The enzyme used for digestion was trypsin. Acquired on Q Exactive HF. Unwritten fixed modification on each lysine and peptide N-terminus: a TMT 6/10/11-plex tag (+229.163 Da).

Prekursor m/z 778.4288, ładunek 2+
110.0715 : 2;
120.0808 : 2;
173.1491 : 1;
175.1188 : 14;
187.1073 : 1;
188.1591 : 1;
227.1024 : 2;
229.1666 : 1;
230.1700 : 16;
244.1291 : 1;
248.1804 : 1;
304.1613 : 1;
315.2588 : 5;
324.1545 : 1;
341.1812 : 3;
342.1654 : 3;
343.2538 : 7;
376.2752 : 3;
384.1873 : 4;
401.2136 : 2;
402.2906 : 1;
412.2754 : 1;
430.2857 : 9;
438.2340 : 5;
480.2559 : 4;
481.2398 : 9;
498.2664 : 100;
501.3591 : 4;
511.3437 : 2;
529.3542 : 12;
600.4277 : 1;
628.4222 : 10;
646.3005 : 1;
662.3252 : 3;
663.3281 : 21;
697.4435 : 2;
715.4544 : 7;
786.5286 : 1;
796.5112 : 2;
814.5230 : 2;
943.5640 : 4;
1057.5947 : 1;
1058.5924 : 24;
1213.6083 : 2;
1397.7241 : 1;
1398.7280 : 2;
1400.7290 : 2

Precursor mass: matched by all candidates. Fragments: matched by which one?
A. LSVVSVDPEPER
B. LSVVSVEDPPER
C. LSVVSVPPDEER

Answer: B, LSVVSVEDPPER. Matching b and y ions: 10 for A, 13 for B and 9 for C.

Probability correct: 0.99
Assigned peaks: y1 = 175.1188, internal-SV = 187.1073, internal-PE = 227.1024, whole tag = 230.1700, y2 = 304.1613, a1 = 315.2588, internal-PPE = 324.1545, b1 = 343.2538, y3-NH3 = 384.1873, y3 = 401.2136, a2 = 402.2906, b2-H2O = 412.2754, b2 = 430.2857, y4-H2O = 480.2559, y4-NH3 = 481.2398, y4 = 498.2664, a3 = 501.3591, b3-H2O = 511.3437, b3 = 529.3542, a4 = 600.4277, b4 = 628.4222, b5-H2O = 697.4435, b5 = 715.4544, a6 = 786.5286, b6-H2O = 796.5112, b6 = 814.5230, b7 = 943.5640, b8 = 1058.5924, y11 = 1213.6083